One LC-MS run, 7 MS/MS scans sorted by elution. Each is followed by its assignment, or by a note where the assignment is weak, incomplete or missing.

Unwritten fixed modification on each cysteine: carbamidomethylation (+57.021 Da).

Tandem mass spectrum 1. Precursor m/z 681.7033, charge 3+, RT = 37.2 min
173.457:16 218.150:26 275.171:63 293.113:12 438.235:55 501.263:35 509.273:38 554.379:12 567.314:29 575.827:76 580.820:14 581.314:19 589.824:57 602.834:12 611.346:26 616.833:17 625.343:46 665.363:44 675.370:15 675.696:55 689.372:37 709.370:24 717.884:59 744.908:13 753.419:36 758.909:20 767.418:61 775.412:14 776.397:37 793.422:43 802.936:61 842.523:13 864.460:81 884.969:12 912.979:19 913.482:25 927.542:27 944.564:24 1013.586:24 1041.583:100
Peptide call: KRGVIASSAGNHAQGVAYGAK via the M+1 peak
Reliability: 0.99
Fragment ions: y2 (218.150) | y3 (275.171) | y4 (438.235) | y5 (509.273) | y7 (665.363) | y8 (793.422) | y9 (864.460) | y10 2+ (501.263) | b5 (554.379) | b10 (927.542) | b11 (1041.583) | b12 2+ (589.824) | b13 2+ (625.343) | b14 2+ (689.372) | b15 2+ (717.884) | b16 2+ (767.418) | b17 2+ (802.936) | b19 2+ (912.979) | y8-NH3 (776.397) | b12-H2O 2+ (580.820) | b12-NH3 2+ (581.314) | b13-NH3 2+ (616.833) | b15-NH3 2+ (709.370) | b16-NH3 2+ (758.909) | a11 (1013.586) | precursor-H2O 3+ (675.370) | precursor-NH3 3+ (675.696) | b19 2+ 13C (913.482)

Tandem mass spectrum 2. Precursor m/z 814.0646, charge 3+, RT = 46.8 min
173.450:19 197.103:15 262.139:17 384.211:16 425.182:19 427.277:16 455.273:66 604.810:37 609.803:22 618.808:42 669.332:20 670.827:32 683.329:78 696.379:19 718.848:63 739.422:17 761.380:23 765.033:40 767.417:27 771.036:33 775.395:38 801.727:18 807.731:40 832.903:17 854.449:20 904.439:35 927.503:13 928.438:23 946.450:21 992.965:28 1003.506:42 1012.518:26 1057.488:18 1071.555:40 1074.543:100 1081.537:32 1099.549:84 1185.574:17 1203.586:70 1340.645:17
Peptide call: GRAAVPSGASTGSHEAVELRDEDK via the M+1 peak
Reliability: 0.99
Fragment ions: y2 (262.139) | y6 (775.395) | y7 (904.439) | y8 (1003.506) | y9 (1074.543) | y10 (1203.586) | y11 (1340.645) | y11 2+ (670.827) | y19 2+ (992.965) | b5 (455.273) | b8 (696.379) | b9 (767.417) | b9 2+ (384.211) | b10 (854.449) | b12 (1012.518) | b13 (1099.549) | b14 2+ (618.808) | b15 2+ (683.329) | b16 2+ (718.848) | b18 2+ (832.903) | y10-H2O (1185.574) | b2-NH3 (197.103) | b13-H2O (1081.537) | b14-H2O 2+ (609.803) | a5 (427.277) | a9 (739.422) | a13 (1071.555) | precursor-H2O 3+ (807.731)

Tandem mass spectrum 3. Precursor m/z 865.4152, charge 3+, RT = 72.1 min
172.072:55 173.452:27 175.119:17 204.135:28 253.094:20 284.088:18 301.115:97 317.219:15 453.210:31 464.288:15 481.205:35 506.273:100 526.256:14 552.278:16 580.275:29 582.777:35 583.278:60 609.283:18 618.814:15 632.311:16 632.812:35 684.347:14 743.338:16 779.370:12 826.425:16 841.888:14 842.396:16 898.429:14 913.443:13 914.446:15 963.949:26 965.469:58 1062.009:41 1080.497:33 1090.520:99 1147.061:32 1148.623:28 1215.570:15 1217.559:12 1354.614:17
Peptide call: NGEIGPVMLGRDHHDVSGTDSPFR via the M+1 peak
Reliability: 0.99
Fragment ions: y1 (175.119) | y4 (506.273) | y7 (779.370) | y9 (965.469) | y10 (1080.497) | y11 (1217.559) | y11 2+ (609.283) | y12 (1354.614) | y15 2+ (841.888) | y16 2+ (898.429) | y17 2+ (963.949) | y19 2+ (1062.009) | y20 2+ (1090.520) | y21 2+ (1147.061) | b2 (172.072) | b3 (301.115) | b3-NH3 (284.088) | b5-H2O (453.210) | internal-DH (253.094) | y15 2+ 13C (842.396)

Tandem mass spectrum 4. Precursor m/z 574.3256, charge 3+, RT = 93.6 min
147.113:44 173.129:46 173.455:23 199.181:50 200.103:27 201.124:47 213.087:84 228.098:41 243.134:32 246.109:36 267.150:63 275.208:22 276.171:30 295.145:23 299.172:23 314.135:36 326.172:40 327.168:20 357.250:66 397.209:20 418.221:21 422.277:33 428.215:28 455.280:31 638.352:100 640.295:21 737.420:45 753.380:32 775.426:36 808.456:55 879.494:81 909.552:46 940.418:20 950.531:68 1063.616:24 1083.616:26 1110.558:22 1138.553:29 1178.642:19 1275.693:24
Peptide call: FFLEVSSPGLERPLK via the M+2 peak
Reliability: 0.75
Fragment ions: y1 (147.113) | y3 (357.250) | y8 (909.552) | y8 2+ (455.280) | y10 (1083.616) | b2 (295.145) | a2 (267.150)

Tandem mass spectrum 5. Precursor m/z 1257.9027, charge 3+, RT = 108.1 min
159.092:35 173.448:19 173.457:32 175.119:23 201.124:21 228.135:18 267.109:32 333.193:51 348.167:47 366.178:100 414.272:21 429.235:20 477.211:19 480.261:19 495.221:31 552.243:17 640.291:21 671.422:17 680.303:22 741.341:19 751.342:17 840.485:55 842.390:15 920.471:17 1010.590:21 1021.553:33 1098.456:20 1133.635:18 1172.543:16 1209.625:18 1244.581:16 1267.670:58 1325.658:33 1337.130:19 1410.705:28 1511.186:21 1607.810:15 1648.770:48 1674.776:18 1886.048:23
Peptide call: EVHEGQATMDWMEQEQERGITITSAATTCFWK via the M+1 peak
Reliability: 0.85
Fragment ions: y2 (333.193) | y3 (480.261) | y4 (640.291) | y5 (741.341) | y6 (842.390) | y10 (1172.543) | y22 2+ (1337.130) | b3 (366.178) | b4 (495.221) | b5 (552.243) | b6 (680.303) | b7 (751.342) | b10 (1098.456) | b3-H2O (348.167) | b4-H2O (477.211) | a2 (201.124) | internal-HE (267.109) | W immonium (159.092)

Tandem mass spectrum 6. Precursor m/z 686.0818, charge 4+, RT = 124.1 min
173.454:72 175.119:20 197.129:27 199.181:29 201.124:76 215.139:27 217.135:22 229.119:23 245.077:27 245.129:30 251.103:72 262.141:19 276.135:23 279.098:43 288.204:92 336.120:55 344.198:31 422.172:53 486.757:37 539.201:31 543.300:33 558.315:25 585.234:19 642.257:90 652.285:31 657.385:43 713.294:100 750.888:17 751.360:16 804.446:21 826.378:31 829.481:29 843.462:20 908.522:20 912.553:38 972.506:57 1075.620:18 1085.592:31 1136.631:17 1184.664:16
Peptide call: GLHHLVWEIVDNSVDEALAGYCDK via the M+1 peak
Reliability: 0.98
Fragment ions: y2 (262.141) | y3 (422.172) | y4 (585.234) | y5 (642.257) | y6 (713.294) | y7 (826.378) | b5 (558.315) | b6 (657.385) | b7 (843.462) | b8 (972.506) | b8 2+ (486.757) | b9 (1085.592) | b9 2+ (543.300) | b10 (1184.664) | b13 2+ (750.888)

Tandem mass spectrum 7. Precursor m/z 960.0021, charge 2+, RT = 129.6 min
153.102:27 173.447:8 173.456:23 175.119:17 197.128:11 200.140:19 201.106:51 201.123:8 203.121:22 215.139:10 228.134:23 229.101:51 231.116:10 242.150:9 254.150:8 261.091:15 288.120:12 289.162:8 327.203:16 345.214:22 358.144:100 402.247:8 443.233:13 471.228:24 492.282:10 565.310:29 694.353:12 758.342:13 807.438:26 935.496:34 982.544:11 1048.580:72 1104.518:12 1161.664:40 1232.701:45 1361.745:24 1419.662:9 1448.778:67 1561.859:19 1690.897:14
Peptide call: PMEISEAILQLEYLNR
Reliability: 0.99
Precursor mass error: +1.4 ppm
Fragment ions: y1 (175.119) | y2 (289.162) | y3 (402.247) | y4 (565.310) | y5 (694.353) | y6 (807.438) | y7 (935.496) | y8 (1048.580) | y9 (1161.664) | y10 (1232.701) | y11 (1361.745) | y12 (1448.778) | y13 (1561.859) | y14 (1690.897) | b2 (229.101) | b3 (358.144) | b4 (471.228) | b7 (758.342) | a2 (201.106) | a4 (443.233) | internal-LN-CO (200.140) | internal-IS (201.123) | internal-LN (228.134) | internal-LQ (242.150) | internal-ME (261.091) | internal-SEA (288.120)

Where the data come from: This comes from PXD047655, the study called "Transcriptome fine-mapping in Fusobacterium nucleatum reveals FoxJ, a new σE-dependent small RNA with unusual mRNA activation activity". The sample was prepared from Fusobacterium nucleatum subsp. nucleatum ATCC 23726. Experimental condition: strain: ATCC 23726; material: cells; genome: NZ_CP028109.1. Proteolysis was carried out with trypsin. MS/MS on Orbitrap Fusion, fragmentation by HCD.